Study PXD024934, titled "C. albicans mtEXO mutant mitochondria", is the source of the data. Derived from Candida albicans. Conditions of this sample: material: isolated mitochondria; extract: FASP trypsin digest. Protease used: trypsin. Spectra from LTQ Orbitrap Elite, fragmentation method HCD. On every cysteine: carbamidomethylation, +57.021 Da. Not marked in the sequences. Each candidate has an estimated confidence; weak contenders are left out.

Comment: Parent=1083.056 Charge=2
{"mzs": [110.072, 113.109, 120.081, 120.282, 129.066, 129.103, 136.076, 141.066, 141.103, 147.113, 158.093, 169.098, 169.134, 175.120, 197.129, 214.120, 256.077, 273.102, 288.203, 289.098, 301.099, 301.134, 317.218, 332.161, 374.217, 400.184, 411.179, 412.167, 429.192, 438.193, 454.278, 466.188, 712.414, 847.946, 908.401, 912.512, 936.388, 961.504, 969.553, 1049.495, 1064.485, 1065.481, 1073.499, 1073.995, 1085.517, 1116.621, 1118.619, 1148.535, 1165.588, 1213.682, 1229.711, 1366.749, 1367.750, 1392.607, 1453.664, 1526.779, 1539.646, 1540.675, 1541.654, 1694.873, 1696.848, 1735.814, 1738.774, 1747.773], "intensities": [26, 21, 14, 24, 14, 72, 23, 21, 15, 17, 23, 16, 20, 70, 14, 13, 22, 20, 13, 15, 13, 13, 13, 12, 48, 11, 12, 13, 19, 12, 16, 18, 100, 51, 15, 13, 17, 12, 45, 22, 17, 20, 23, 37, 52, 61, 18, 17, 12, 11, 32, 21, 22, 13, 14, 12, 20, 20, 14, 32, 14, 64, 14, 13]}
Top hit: VNEGAPACHIFGSIPVNQVR (prob. 99%)
Chemical formula: C94H149N29O28S | Share of listed intensity explained: 41% | Cleavages seen: 11 of 19 | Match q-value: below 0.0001 | Protein match: Endoplasmic reticulum-Golgi intermediate compartment protein (CAALFM_C304780CA, Q5ANG2) | Protein's organism: Candida albicans | Observed mass: 2164.097 Da | Residues whose order the peaks leave open: V1-N2, E3-G4, P6-A7, S13-I14, P15-V19
Annotation: 110.072 immonium H, 120.081 immonium F, 158.093 y_1-NH3, 175.120 y_1, 214.120 b_2, 400.184 b_4, 411.179 int CHI, 466.188 int PACH, 712.414 y_6, 847.946 y_15++, 912.512 y_8, 936.388 b_9, 969.553 y_9, 1049.495 b_10, 1116.621 y_10, 1229.711 y_11, 1366.749 y_12, 1367.750 y_12 isotope, 1453.664 b_14, 1526.779 y_13, 1694.873 y_15